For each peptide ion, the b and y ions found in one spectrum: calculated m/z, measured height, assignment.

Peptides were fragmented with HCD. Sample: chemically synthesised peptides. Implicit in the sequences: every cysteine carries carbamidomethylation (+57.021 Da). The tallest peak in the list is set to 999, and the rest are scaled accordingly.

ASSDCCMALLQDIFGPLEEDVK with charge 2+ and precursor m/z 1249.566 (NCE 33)
147.113 = 142 y1
159.076 = 42 b2
246.181 = 204 y2
361.135 = 60 b4
361.208 = 138 y3
490.251 = 254 y4
521.166 = 82 b5
619.293 = 240 y5
681.197 = 91 b6
732.377 = 32 y6
812.237 = 153 b7
829.430 = 546 y7
883.274 = 182 b8
886.452 = 999 y8
996.358 = 135 b9
1033.520 = 646 y9
1109.442 = 45 b10
1146.604 = 338 y10
1261.631 = 341 y11
1389.690 = 267 y12
1502.774 = 416 y13
1615.858 = 229 y14
1686.895 = 175 y15
1817.935 = 58 y16

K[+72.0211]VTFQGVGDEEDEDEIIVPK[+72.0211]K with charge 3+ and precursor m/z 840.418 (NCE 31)
147.113 = 173 y1
201.123 = 61 b3++
300.192 = 101 b2
338.687 = 11 b5++
347.229 = 76 y2
367.198 = 60 b6++
401.239 = 133 b3
444.282 = 999 y3
445.243 = 45 b8++
543.350 = 221 y4
548.308 = 22 b4
567.277 = 40 b10++
629.332 = 36 y10++
656.434 = 168 y5
676.366 = 55 b5
733.388 = 136 b6
758.375 = 43 y12++
769.518 = 83 y6
832.456 = 160 b7
844.399 = 19 y14++
875.868 = 17 b15++
889.478 = 11 b8
898.561 = 16 y7
932.410 = 13 b16++
1004.505 = 45 b9
1013.588 = 19 y8
1087.013 = 3 b19++
1110.531 = 13 y19++
1133.547 = 39 b10
1257.657 = 7 y10
1262.590 = 35 b11
1750.729 = 47 b15

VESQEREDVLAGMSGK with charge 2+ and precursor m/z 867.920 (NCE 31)
147.113 = 999 y1
204.134 = 710 y2
229.118 = 412 b2
291.166 = 886 y3
316.150 = 253 b3
422.207 = 116 y4
444.209 = 83 b4
487.215 = 127 b8++
536.749 = 345 b9++
550.265 = 316 y6
729.353 = 531 b6
753.865 = 81 y14++
762.418 = 67 y8
794.867 = 200 b15++
818.386 = 588 y15++
858.395 = 265 b7
973.422 = 309 b8
1185.575 = 357 b10
1256.612 = 335 b11
1291.631 = 45 y12
1444.674 = 252 b13
1506.722 = 25 y14
1588.727 = 212 b15

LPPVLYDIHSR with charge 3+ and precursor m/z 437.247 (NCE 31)
175.119 = 830 y1
200.109 = 144 y3++
211.144 = 709 b2
256.651 = 674 y4++
262.151 = 403 y2
395.696 = 147 y6++
399.210 = 539 y3
452.238 = 129 y7++
512.294 = 375 y4
550.298 = 581 y9++
598.825 = 472 y10++
627.321 = 417 y5
683.413 = 50 b6
790.384 = 382 y6
798.440 = 17 b7
903.468 = 999 y7
1002.537 = 84 y8
1099.589 = 49 y9

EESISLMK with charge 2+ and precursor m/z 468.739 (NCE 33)
147.113 = 430 y1
259.092 = 48 b2
278.153 = 526 y2
391.237 = 167 y3
478.269 = 999 y4
591.353 = 134 y5
678.385 = 457 y6
807.428 = 43 y7

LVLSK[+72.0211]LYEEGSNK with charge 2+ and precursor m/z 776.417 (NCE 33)
147.113 = 762 y1
213.160 = 999 b2
261.156 = 170 y2
326.244 = 78 b3
348.188 = 101 y3
405.209 = 244 y4
413.276 = 92 b4
534.252 = 159 y5
663.294 = 115 y6
826.358 = 109 y7

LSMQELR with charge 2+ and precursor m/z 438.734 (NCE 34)
175.119 = 331 y1
201.123 = 250 b2
288.203 = 275 y2
338.676 = 25 y5++
417.246 = 166 y3
545.304 = 380 y4
589.265 = 11 b5
676.345 = 525 y5
763.377 = 999 y6

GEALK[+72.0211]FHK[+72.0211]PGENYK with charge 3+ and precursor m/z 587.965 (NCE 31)
147.113 = 509 y1
187.071 = 940 b2
258.108 = 290 b3
310.176 = 144 y2
354.172 = 67 y6++
424.219 = 42 y3
454.230 = 73 y7++
522.759 = 262 y8++
553.262 = 93 y4
571.309 = 238 b5
610.283 = 49 y5
696.351 = 591 y10++
707.336 = 999 y6
718.377 = 22 b6
752.893 = 343 y11++
788.412 = 373 y12++
855.436 = 11 b7
907.452 = 177 y7
1044.511 = 20 y8
1191.579 = 38 y9

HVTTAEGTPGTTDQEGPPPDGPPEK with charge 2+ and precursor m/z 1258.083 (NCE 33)
237.135 = 999 b2
338.182 = 161 b3
373.208 = 200 y3
470.261 = 450 y4
510.267 = 121 b5
527.282 = 946 y5
639.310 = 277 b6
696.331 = 225 b7
739.362 = 152 y7
797.379 = 261 b8
836.415 = 399 y8
933.468 = 435 y9
990.489 = 308 y10
1582.698 = 118 b16
1718.787 = 227 y17